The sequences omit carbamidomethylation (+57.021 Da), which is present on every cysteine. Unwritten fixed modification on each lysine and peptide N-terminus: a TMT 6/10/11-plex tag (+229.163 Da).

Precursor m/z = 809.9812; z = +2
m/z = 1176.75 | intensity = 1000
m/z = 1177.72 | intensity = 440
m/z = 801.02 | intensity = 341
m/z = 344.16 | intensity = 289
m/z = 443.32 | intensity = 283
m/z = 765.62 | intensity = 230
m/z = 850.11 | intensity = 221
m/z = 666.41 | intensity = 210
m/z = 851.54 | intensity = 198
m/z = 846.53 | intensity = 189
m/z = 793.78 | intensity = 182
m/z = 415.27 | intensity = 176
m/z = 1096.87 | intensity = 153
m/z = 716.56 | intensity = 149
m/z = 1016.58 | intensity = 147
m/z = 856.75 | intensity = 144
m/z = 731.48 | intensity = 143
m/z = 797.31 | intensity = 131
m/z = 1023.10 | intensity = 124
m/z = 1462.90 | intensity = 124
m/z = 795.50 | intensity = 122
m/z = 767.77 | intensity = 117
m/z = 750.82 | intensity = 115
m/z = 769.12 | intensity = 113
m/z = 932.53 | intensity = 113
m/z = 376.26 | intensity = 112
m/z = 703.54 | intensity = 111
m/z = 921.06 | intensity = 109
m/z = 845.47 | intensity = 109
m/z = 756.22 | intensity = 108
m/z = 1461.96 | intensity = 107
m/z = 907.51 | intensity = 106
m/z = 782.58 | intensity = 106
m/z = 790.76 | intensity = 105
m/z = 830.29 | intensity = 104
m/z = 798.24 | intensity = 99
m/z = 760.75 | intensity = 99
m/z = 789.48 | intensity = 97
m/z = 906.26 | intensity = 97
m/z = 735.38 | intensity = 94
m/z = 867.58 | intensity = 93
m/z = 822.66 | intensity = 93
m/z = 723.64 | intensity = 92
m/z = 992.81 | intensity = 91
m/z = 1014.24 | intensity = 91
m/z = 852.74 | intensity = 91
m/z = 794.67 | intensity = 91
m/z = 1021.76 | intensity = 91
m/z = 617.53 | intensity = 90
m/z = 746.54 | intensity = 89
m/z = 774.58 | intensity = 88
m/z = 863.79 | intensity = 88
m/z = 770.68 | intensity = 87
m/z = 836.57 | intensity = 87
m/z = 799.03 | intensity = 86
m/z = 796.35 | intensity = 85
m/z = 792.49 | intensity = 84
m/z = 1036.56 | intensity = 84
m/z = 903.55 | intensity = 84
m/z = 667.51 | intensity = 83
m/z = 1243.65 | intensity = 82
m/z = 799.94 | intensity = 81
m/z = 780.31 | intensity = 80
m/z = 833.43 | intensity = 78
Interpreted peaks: [(376.26, "y1 +K"), (716.56, "y4 +LNL"), (845.47, "y5 +E"), (932.53, "y6 +S"), (1176.75, "y8 +PF"), (344.16, "b1 +N"), (443.32, "b2 +V"), (774.58, "b5 +PFS"), (903.55, "b6 +E"), (1016.58, "b7 +L"), (1243.65, "b9 +NL"), (415.27, "a2"), (801.02, "prec-H2O++"), (1177.72, "y8 isotope")]
Call: NVPFSELNLK 99%
PTMs: only the fixed ones | Chemical formula: C69[13C]8H125N15[15N]2O20 | Monoisotopic mass: 1617.9496 Da | Matched intensity: 37% | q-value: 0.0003 | Protein: Zinc finger protein 638 (ZNF638, Q14966) | Position in protein: 1571-1580 | Species: Homo sapiens | Measured neutral mass: 1617.948 Da | Order not shown by the fragments: P3-F4, N8-L9

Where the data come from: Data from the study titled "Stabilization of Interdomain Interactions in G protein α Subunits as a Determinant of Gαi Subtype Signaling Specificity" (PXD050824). Sample from Homo sapiens. The sample was digested using trypsin. MS/MS on Orbitrap Fusion, fragmentation by CID. MS2 resolution: low (0.5 m/z tolerance).